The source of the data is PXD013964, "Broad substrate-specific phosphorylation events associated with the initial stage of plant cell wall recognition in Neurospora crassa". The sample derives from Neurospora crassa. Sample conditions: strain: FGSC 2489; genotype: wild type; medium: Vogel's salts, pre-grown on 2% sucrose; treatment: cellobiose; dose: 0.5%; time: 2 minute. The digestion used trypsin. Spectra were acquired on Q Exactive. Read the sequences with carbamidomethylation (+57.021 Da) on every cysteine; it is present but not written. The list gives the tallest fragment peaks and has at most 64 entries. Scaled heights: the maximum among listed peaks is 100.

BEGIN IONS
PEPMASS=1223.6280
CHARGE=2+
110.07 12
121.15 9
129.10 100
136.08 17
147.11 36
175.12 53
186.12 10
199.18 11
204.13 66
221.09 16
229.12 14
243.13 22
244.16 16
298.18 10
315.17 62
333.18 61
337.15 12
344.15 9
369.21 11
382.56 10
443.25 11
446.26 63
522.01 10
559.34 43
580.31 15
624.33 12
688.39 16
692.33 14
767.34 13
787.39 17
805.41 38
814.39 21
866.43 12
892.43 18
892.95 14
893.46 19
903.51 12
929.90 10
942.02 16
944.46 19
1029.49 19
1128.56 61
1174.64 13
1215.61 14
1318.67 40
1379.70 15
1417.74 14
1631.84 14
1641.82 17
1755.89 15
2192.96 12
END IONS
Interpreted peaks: [(129.10, "y1-H2O"), (204.13, "y2"), (446.26, "y4"), (315.17, "y3-H2O"), (1128.56, "b10"), (333.18, "y3"), (559.34, "y5"), (1318.67, "y14"), (805.41, "b7"), (147.11, "y1"), (243.13, "int(LE)"), (814.39, "b17-H2O++"), (1029.49, "b9"), (944.46, "b19++"), (892.43, "b8"), (1641.82, "y17"), (787.39, "b7-H2O"), (136.08, "imm. Y"), (942.02, "y19++"), (221.09, "b2"), (688.39, "y6"), (1215.61, "b11"), (692.33, "b6"), (1417.74, "y15"), (229.12, "int(VE)"), (110.07, "imm. H"), (443.25, "int(SLEL)"), (186.12, "y2-H2O")]
What it could be: {"YGVEDKLSHVSTGGGASLELLEGK": "99%"}
Modifications: none
Formula: C106H172N28O38
Monoisotopic mass: 2445.2387 Da
Precursor error: +1.1 ppm
Matched intensity: 73%
Backbone bonds with an ion: 14 of 23
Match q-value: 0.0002
Protein: Phosphoglycerate kinase (pgk-1, P38667)
Location: 383-406
Protein's organism: Neurospora crassa